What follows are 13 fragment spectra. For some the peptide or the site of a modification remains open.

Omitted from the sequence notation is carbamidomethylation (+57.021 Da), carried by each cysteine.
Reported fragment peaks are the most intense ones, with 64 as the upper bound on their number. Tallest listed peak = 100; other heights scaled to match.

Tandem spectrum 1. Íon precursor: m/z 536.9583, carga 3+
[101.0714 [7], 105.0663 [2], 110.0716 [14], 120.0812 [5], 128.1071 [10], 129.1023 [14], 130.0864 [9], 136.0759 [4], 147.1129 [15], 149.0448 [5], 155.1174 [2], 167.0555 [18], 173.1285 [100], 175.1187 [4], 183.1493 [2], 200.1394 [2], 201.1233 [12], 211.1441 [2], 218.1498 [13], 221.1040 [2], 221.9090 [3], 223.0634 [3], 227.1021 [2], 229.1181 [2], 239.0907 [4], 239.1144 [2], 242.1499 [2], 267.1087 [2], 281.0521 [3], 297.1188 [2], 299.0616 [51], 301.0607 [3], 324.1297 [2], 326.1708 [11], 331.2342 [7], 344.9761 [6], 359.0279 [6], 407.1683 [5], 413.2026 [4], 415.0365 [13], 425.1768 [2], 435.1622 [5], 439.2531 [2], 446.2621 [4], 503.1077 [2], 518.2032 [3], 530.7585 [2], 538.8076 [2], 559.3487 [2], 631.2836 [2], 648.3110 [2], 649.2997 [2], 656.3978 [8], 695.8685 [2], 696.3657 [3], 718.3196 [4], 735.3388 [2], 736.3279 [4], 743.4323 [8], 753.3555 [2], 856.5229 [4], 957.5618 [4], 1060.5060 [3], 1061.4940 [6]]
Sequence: SIQGQ[Deamidated]HTISPLDLAK
Confidence: 60%
Not ruled out: SIQ[Deamidated]GQHTISPLDLAK - 40%
The peaks do not settle the modification site.
Taxon: Homo sapiens
Assignments for the leading candidate: 101.07 (imm Q); 110.07 (imm H); 129.10 (y1-H2O); 130.09 (y1-NH3); 147.11 (y1); 173.13 (a2); 183.15 (PL-CO internal); 200.14 (y2-H2O); 201.12 (b2); 211.14 (PL internal); 218.15 (y2); 221.10 (HT-H2O internal); 229.12 (LD internal); 239.11 (HT internal); 242.15 (IQ internal); 267.11 (Q[Deamidated]H internal); 324.13 (GQ[Deamidated]H internal); 326.17 (PLD internal); 331.23 (y3); 413.20 (SPLD internal); 425.18 (GQ[Deamidated]HT internal); 439.25 (PLDL internal); 446.26 (y4); 538.81 (y10-H2O^2); 559.35 (y5); 656.40 (y6); 695.87 (y13-H2O^2); 696.37 (b13^2); 735.34 (b7-H2O); 736.33 (b7-NH3); 743.43 (y7); 753.36 (b7); 856.52 (y8); 957.56 (y9)

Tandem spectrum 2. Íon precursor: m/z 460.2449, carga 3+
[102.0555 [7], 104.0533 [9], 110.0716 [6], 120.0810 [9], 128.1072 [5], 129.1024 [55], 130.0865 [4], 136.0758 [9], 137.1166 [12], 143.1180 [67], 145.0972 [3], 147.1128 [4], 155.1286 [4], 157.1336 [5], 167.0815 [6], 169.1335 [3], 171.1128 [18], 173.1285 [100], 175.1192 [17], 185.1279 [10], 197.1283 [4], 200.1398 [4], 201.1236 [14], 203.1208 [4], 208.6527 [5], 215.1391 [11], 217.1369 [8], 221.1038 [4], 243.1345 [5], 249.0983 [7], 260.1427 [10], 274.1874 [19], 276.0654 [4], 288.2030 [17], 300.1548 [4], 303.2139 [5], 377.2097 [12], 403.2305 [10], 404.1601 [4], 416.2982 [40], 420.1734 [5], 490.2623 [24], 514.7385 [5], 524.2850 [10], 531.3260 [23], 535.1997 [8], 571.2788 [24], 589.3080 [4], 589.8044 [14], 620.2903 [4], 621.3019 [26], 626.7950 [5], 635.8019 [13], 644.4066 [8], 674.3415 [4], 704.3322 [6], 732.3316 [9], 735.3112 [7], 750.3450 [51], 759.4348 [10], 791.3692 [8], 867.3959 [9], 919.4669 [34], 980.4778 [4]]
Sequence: SIMKCDIDIRK
Confidence: 99%
Assignments: 104.05 (imm M); 129.10 (y1-H2O); 130.09 (y1-NH3); 147.11 (y1); 173.13 (a2); 200.14 (y3-NH3^2); 201.12 (b2); 208.65 (y3^2); 303.21 (y2); 404.16 (KCD internal); 416.30 (y3); 420.17 (MKC internal); 524.29 (y8^2); 531.33 (y4); 535.20 (MKCD internal); 589.80 (y9^2); 620.29 (b5); 644.41 (y5); 735.31 (b6); 759.43 (y6); 919.47 (y7)

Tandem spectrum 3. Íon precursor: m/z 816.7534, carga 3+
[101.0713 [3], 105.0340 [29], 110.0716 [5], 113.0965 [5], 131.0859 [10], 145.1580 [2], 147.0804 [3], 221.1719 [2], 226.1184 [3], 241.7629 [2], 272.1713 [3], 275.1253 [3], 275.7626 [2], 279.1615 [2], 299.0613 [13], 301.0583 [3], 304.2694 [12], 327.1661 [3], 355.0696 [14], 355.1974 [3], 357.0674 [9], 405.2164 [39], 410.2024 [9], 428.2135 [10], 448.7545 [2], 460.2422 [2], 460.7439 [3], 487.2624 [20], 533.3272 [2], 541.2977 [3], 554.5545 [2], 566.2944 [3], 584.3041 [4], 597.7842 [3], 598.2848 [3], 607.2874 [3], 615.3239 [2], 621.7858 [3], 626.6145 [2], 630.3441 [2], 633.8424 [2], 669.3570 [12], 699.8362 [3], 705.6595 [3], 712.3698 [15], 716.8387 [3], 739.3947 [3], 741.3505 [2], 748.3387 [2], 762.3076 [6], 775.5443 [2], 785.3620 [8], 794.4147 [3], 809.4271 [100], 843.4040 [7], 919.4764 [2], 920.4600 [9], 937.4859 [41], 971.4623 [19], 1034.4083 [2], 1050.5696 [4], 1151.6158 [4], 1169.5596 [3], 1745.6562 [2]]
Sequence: VSPATQQMQPTQTIQPPQPTGGR
Confidence: 99%
Taxon: Homo sapiens
Assignments: 101.07 (imm Q); 226.12 (QP internal); 327.17 (QPT internal); 355.20 (b4); 405.22 (y8^2); 428.21 (PTQT internal); 460.24 (y9-H2O^2); 460.74 (y9-H2O^2 iso1); 487.26 (y5); 541.30 (PTQTI internal); 566.29 (b6-H2O); 584.30 (b6); 615.32 (y6); 669.36 (PTQTIQ internal); 712.37 (b7); 739.39 (y14^2); 794.41 (y15-H2O^2); 809.43 (y8); 843.40 (b8); 919.48 (y9-H2O); 920.46 (y9-NH3); 937.49 (y9); 971.46 (b9); 1050.57 (y10); 1151.62 (y11); 1169.56 (b11)

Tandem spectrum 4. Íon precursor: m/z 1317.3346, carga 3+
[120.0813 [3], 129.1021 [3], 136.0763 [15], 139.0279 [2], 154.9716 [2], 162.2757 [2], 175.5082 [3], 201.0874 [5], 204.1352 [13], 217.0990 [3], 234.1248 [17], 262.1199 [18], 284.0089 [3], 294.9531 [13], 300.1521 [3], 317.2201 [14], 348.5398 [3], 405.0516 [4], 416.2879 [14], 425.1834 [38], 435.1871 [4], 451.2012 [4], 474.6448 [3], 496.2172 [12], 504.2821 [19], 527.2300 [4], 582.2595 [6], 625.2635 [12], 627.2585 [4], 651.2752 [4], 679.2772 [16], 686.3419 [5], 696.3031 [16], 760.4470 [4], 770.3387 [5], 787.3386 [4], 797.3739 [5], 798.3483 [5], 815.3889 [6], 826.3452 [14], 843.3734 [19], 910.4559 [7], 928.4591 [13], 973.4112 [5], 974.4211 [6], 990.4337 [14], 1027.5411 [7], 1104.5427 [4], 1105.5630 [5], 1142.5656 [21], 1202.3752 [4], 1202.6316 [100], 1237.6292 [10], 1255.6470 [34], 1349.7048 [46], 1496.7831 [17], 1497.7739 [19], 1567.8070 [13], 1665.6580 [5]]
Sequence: [Acetyl]-AESDIVDIPQLFFLKNFYAEAFFPDMVNMVVLGK
Confidence: 85%
Not ruled out: other - 15%
Taxon: Homo sapiens
Assignments: 120.08 (imm F); 129.10 (y1-H2O); 136.08 (imm Y); 204.14 (y2); 317.22 (y3); 416.29 (y4); 425.18 (NFY internal); 435.19 (YAEA internal); 760.45 (y7); 1202.63 (y11); 1349.70 (y12); 1496.78 (y13); 1497.77 (y13 iso1); 1567.81 (y14)

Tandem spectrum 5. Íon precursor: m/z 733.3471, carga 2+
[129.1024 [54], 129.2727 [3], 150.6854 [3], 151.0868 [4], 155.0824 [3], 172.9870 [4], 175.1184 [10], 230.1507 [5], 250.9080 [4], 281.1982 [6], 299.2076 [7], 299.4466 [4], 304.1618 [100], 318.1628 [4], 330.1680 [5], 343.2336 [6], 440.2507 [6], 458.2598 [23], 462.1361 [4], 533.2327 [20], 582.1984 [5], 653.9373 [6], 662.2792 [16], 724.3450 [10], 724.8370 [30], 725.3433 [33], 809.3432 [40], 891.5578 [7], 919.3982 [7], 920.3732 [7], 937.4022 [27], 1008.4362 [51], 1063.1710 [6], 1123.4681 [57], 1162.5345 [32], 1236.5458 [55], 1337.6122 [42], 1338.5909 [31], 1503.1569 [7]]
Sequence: KTLDAQFENDER
Confidence: 99%
Taxon: Homo sapiens
Assignments: 175.12 (y1); 230.15 (b2); 304.16 (y2); 330.17 (TLD internal); 343.23 (b3); 440.25 (b4-H2O); 458.26 (b4); 533.23 (y4); 662.28 (y5); 724.35 (precursor-H2O^2); 724.84 (precursor-NH3^2); 725.34 (precursor-NH3^2 iso1); 809.34 (y6); 919.40 (y7-H2O); 920.37 (y7-NH3); 937.40 (y7); 1008.44 (y8); 1123.47 (y9); 1162.53 (b10); 1236.55 (y10); 1337.61 (y11)

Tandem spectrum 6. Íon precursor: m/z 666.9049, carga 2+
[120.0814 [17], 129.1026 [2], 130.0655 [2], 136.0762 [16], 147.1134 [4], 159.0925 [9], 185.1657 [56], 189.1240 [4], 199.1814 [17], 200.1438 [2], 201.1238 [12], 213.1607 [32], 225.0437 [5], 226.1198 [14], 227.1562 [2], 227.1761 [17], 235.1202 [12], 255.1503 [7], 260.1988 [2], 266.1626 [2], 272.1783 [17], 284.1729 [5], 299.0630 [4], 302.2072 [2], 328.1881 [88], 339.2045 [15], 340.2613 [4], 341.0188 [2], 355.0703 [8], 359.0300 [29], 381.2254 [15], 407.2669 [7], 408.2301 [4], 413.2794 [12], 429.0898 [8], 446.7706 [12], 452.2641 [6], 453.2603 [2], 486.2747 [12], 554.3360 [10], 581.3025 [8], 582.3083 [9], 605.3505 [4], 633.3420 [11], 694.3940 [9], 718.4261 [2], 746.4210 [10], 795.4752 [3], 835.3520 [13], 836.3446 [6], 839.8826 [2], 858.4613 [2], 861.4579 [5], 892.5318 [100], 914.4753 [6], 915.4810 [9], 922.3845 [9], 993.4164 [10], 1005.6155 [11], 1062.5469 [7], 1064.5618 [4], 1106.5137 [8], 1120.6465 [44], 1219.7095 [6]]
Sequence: IVDIPQLFFLK
Confidence: 99%
Taxon: Homo sapiens
Assignments: 120.08 (imm F); 129.10 (y1-H2O); 147.11 (y1); 185.17 (a2); 213.16 (b2); 226.12 (PQ internal); 260.20 (y2); 328.19 (b3); 339.20 (IPQ internal); 407.27 (y3); 408.23 (LFF internal); 446.77 (y7^2); 486.27 (PQLF internal); 554.34 (y4); 633.34 (PQLFF internal); 795.48 (y6); 892.53 (y7); 1005.62 (y8); 1120.65 (y9); 1219.71 (y10)

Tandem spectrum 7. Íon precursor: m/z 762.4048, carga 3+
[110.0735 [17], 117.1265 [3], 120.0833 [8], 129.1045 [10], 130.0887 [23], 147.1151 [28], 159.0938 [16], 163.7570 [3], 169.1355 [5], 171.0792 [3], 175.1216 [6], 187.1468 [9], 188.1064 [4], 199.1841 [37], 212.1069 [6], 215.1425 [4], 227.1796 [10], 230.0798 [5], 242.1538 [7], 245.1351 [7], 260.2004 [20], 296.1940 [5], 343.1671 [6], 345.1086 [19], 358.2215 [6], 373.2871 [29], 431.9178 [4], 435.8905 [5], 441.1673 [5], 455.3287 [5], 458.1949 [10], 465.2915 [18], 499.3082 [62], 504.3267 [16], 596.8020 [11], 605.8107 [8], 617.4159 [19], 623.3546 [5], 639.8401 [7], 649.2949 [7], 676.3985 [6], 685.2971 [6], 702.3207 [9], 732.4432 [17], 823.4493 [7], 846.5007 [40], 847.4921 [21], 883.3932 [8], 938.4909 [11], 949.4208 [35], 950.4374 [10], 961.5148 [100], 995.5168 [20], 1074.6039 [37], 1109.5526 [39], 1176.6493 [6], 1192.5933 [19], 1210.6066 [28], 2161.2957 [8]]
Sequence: [Carbamyl]-RHPKYNRDTLDNDIMLIK
Confidence: 99%
Taxon: Homo sapiens
Assignments: 110.07 (imm H); 129.10 (y1-H2O); 130.09 (y1-NH3); 147.12 (y1); 187.15 (y3^2); 260.20 (y2); 343.17 (LDN internal); 345.11 (DND internal); 358.22 (IML internal); 373.29 (y3); 458.19 (LDND internal); 504.33 (y4); 617.42 (y5); 732.44 (y6); 961.51 (y8); 1074.60 (y9)

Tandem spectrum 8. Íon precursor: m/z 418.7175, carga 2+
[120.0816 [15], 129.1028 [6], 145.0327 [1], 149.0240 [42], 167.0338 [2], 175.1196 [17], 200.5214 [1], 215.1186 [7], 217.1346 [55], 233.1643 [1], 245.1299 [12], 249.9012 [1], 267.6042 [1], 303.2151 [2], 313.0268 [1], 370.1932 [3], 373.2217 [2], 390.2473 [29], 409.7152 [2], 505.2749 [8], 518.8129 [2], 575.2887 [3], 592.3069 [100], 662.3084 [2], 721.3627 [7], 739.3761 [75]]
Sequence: PFSDSKR
Confidence: 99%
Taxon: Homo sapiens
Assignments: 120.08 (imm F); 175.12 (y1); 217.13 (a2); 245.13 (b2); 303.22 (y2); 370.19 (y6^2); 373.22 (y3-NH3); 390.25 (y3); 409.72 (precursor-H2O^2); 505.27 (y4); 592.31 (y5); 721.36 (y6-H2O); 739.38 (y6)

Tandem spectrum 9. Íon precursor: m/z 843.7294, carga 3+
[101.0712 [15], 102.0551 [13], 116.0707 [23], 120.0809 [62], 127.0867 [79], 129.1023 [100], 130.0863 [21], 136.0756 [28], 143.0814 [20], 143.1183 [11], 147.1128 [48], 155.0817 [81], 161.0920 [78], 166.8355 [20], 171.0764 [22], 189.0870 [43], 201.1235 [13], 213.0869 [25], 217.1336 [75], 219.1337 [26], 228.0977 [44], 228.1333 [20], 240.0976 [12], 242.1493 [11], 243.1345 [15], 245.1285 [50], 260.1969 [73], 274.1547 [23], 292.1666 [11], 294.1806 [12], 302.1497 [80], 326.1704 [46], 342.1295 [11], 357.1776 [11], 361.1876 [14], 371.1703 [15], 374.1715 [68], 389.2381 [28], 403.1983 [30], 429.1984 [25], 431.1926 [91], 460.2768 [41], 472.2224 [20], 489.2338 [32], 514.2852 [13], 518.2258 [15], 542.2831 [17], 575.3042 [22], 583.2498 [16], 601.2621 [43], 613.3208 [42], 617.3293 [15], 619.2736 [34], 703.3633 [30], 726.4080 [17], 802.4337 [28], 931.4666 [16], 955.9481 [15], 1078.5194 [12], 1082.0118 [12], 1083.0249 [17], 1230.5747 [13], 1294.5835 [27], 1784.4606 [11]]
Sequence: TSGPFEPDLYKSEM[Oxidation]EVQDAELK
Confidence: 99%
Taxon: Homo sapiens
Assignments: 101.07 (imm Q); 102.06 (imm E); 120.08 (imm F); 129.10 (y1-H2O); 130.09 (y1-NH3); 136.08 (imm Y); 147.11 (y1); 161.09 (a2); 171.08 (b2-H2O); 189.09 (b2); 228.10 (b3-H2O); 260.20 (y2); 302.15 (GPF internal); 326.17 (PDL internal); 342.13 (EPD internal); 357.18 (EVQ internal); 374.17 (PFE internal); 389.24 (y3); 429.20 (DAEL internal); 431.19 (GPFE internal); 460.28 (y4); 472.22 (b5-H2O); 489.23 (PDLY internal); 575.30 (y5); 601.26 (b6-H2O); 617.33 (PDLYK internal); 619.27 (b6); 703.36 (y6); 802.43 (y7); 931.47 (y8); 955.95 (y16^2); 1294.58 (y11)

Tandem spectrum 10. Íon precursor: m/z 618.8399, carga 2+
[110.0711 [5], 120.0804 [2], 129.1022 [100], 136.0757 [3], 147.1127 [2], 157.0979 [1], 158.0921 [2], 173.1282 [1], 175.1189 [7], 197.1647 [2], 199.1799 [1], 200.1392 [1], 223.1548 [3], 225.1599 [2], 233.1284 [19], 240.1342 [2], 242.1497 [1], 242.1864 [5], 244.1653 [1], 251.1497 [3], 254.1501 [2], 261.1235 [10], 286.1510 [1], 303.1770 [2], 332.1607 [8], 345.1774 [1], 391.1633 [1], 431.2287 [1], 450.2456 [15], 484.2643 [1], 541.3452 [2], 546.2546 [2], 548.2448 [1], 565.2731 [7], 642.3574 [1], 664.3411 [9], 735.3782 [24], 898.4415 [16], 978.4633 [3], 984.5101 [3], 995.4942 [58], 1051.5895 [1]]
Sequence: LKPYAVDFQR
Confidence: 99%
Taxon: Homo sapiens
Assignments: 120.08 (imm F); 136.08 (imm Y); 158.09 (y1-NH3); 175.12 (y1); 225.16 (b2-NH3); 233.13 (PY-CO internal); 242.19 (b2); 261.12 (PY internal); 286.15 (y2-NH3); 303.18 (y2); 332.16 (PYA internal); 391.16 (DFQ internal); 431.23 (PYAV internal); 450.25 (y3); 546.25 (PYAVD internal); 548.24 (y4-NH3); 565.27 (y4); 664.34 (y5); 735.38 (y6); 898.44 (y7); 978.46 (y8-NH3); 995.49 (y8)

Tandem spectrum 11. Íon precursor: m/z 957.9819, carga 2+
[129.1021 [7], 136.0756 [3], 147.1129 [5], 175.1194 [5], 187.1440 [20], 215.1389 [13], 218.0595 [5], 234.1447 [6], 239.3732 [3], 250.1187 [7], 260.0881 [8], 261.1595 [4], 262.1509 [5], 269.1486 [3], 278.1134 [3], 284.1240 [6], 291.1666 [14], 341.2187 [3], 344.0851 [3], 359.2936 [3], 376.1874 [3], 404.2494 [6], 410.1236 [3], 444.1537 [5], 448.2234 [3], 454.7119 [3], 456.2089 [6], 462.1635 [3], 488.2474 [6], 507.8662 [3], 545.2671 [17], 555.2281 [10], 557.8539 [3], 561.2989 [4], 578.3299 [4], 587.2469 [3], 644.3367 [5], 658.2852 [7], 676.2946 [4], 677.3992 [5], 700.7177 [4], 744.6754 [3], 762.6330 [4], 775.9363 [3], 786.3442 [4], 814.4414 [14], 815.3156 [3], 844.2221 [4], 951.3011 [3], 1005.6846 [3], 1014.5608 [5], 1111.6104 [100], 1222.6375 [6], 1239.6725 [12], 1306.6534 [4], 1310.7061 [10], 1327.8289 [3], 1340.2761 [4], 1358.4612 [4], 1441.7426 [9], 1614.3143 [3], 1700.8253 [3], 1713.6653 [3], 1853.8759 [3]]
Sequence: TLSGDMAQPSLGLVGPESR
Confidence: 99%
Taxon: Homo sapiens
Assignments: 175.12 (y1); 187.14 (a2); 215.14 (b2); 260.09 (SGD internal); 262.15 (y2); 284.12 (GPE internal); 456.21 (b5-H2O); 488.25 (y4); 545.27 (y5); 587.25 (b6-H2O); 644.34 (y6); 658.29 (b7-H2O); 676.29 (b7); 786.34 (b8-H2O); 814.44 (y8); 1014.56 (y10); 1111.61 (y11); 1222.64 (y12-NH3); 1239.67 (y12); 1310.71 (y13); 1441.74 (y14); 1700.83 (y17)

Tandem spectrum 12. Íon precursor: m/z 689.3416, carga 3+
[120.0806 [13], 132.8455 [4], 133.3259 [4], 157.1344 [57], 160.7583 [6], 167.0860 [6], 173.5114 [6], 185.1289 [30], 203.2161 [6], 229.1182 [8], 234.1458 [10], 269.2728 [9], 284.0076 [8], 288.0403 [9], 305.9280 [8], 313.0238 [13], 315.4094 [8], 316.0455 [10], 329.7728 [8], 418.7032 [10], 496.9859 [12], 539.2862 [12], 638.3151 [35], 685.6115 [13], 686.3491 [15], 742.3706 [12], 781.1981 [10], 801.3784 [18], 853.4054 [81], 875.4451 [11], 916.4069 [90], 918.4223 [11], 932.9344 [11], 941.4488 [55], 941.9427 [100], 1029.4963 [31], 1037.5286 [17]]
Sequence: AIPPSQLDSQIDDFTGFSK
Confidence: 90%
Assignments: 120.08 (imm F); 157.13 (a2); 185.13 (b2); 229.12 (LD internal); 234.15 (y2); 539.29 (y5); 638.32 (PPSQLD internal); 686.35 (y6); 801.38 (y7); 916.41 (y8); 932.93 (y17-NH3^2); 941.45 (y17^2); 941.94 (y17^2 iso1); 1029.50 (y9); 1037.53 (b10)

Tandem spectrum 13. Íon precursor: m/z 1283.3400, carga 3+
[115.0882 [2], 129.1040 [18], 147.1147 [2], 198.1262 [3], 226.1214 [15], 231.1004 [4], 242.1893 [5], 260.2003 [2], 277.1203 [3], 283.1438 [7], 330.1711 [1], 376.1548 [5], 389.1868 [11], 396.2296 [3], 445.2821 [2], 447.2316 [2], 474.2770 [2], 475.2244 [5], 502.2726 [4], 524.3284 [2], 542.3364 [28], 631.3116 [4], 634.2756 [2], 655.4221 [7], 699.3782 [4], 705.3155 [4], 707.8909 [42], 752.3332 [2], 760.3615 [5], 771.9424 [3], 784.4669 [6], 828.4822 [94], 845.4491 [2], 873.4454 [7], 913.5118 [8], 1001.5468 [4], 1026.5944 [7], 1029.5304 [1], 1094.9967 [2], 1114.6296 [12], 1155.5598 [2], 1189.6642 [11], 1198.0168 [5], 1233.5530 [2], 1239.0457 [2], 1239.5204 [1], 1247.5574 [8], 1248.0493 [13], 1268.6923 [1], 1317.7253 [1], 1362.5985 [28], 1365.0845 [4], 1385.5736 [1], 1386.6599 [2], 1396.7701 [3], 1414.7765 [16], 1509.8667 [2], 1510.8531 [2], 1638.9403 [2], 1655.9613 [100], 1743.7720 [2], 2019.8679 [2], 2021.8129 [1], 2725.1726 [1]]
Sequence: [Carbamyl]-DFRTQLIRLCYSSDHEKLKPQYLEELPGQLK
Confidence: 90%
Taxon: Homo sapiens
Assignments: 129.10 (y1-H2O); 147.11 (y1); 198.13 (PQ-CO internal); 226.12 (PQ internal); 242.19 (y2-H2O); 260.20 (y2); 283.14 (PGQ internal); 389.19 (PQY internal); 396.23 (LPGQ internal); 445.28 (y4); 502.27 (PQYL internal); 542.34 (y5); 655.42 (y6); 699.38 (y12-NH3^2); 707.89 (y12^2); 760.36 (PQYLEE internal); 771.94 (y13^2); 784.47 (y7); 828.48 (y14^2); 913.51 (y8); 1026.59 (y9); 1189.66 (y10); 1317.73 (y11); 1396.77 (y12-H2O); 1414.78 (y12); 1638.94 (y14-NH3); 1655.96 (y14)

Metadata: Sample: Homo sapiens. Peptides were fragmented with HCD.